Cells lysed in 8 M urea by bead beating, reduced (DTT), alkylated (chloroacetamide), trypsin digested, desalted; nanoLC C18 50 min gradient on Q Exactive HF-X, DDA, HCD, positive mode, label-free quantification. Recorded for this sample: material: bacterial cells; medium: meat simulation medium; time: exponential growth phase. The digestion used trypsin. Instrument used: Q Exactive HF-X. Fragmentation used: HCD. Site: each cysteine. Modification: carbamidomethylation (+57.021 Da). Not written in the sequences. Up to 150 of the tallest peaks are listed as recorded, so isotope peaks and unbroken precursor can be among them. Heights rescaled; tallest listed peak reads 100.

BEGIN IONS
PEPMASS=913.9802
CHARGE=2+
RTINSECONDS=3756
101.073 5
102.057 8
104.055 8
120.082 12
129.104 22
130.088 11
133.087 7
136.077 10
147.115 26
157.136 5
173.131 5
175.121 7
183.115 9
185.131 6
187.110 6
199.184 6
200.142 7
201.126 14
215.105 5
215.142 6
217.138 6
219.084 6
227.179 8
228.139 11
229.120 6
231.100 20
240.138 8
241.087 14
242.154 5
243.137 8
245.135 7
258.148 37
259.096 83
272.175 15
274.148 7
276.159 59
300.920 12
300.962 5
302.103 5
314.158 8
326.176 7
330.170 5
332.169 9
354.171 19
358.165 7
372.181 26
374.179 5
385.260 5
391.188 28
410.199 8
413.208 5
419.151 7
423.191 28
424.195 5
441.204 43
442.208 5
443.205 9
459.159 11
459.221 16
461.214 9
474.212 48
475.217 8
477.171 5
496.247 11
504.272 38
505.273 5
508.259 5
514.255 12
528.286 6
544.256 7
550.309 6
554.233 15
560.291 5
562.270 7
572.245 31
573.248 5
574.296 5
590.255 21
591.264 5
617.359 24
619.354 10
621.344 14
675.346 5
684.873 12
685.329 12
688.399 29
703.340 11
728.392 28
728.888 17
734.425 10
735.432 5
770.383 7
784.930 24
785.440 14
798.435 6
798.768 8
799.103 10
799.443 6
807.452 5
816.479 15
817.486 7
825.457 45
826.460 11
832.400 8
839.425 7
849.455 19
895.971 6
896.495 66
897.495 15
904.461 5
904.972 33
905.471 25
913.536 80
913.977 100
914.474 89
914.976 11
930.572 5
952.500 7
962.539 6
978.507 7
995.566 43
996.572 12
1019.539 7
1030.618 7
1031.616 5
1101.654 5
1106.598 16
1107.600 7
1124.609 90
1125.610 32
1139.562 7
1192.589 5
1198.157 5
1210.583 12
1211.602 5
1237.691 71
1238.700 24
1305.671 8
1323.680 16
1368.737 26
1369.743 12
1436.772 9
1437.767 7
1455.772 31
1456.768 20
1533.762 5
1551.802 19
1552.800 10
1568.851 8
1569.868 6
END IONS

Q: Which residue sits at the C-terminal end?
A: Lysine, symbol K.

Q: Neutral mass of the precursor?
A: The m/z less the proton mass (1.00728), all multiplied by 2, is 1825.946 Da.

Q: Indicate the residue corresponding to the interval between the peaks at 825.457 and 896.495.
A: The two peaks differ by 71.038; this matches alanine (A), residue mass 71.037.

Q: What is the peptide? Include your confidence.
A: EELSMIEVAHAILDEK
Est. probability: 99%

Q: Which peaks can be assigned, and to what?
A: 913.977 -> p++; 1124.609 -> y10+; 914.474 -> p++ iso1; 259.096 -> b2+; 1237.691 -> y11+; 896.495 -> y8+; 276.159 -> y2+; 825.457 -> y7+; 995.566 -> y9+; 441.204 -> b4-H2O+; 504.272 -> y4+; 258.148 -> y2-H2O+; 904.972 -> p-H2O++; 1125.610 -> y10+ iso1; 572.245 -> b5-H2O+; 1455.772 -> y13+; 688.399 -> y6+; 728.392 -> y13++; 391.188 -> y3+; 1368.737 -> y12+; 372.181 -> b3+; 147.115 -> y1+; 905.471 -> p-H2O++ iso1; 1238.700 -> y11+ iso1; 784.930 -> y14++; 617.359 -> y5+; 129.104 -> y1-H2O+; 590.255 -> b5+; 1456.768 -> y13+ iso1; 231.100 -> a2+; 849.455 -> y15++; 354.171 -> b3-H2O+; 1551.802 -> b14+; 728.888 -> y13++ iso1; 1106.598 -> y10-H2O+; 1323.680 -> b12+; 897.495 -> y8+ iso1; 201.126 -> internal LS; 241.087 -> b2-H2O+; 1210.583 -> b11+; 1369.743 -> y12+ iso1; 685.329 -> b6-H2O+; 996.572 -> y9+ iso1; 684.873 -> y12++; 130.088 -> y1-NH3+; 703.340 -> b6+; 826.460 -> y7+ iso1; 914.976 -> p++ iso2; 619.354 -> y11++; 1552.800 -> b14+ iso1; 332.169 -> internal LSM; 1436.772 -> b13+; 183.115 -> internal LS-H2O; 461.214 -> internal ELSM; 314.158 -> internal LSM-H2O; 102.057 -> a1+; 1568.851 -> y14+; 227.179 -> internal IL; 104.055 -> imm(M); 1305.671 -> b12-H2O+; 243.137 -> internal EL; 1139.562 -> b10+; 1107.600 -> y10-H2O+ iso1; 245.135 -> internal MI; 358.165 -> internal LDE; 1437.767 -> b13+ iso1; 185.131 -> internal AI; 199.184 -> internal IL-CO; 219.084 -> internal SM; 217.138 -> internal MI-CO; 229.120 -> internal EV; 215.142 -> internal EL-CO; 173.131 -> internal LS-CO; 330.170 -> internal ELS; 157.136 -> internal AI-CO; 1192.589 -> b11-H2O+; 374.179 -> internal MIE; 573.248 -> b5-H2O+ iso1; 675.346 -> a6+; 505.273 -> y4+ iso1; 807.452 -> y7-H2O+; 442.208 -> b4-H2O+ iso1

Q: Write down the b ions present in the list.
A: b2, b3, b5, b6, b10, b11, b12, b13 and b14.

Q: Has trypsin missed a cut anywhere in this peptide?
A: Missed cleavages: none.